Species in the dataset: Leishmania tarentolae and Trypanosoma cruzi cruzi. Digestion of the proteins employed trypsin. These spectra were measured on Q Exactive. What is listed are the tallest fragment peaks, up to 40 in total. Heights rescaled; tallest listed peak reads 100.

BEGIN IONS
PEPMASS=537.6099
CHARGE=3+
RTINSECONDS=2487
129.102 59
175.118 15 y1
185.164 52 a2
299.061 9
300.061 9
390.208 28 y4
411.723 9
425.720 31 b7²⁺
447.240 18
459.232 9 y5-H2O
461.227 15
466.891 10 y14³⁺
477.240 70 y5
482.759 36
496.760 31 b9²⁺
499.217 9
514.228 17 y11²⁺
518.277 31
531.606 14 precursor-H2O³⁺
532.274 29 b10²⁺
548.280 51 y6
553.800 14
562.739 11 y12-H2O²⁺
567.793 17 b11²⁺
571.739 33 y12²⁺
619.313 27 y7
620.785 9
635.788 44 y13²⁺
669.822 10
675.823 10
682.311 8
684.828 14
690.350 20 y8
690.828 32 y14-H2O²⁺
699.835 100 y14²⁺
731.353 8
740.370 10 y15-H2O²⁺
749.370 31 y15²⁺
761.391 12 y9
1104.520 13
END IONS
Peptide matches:
  IVKKDVEAAAASGSAR with a calcium ion in place of two protons (+37.947 Da); the site is not settled | 90%
Precursor neutral mass: 1609.808 Da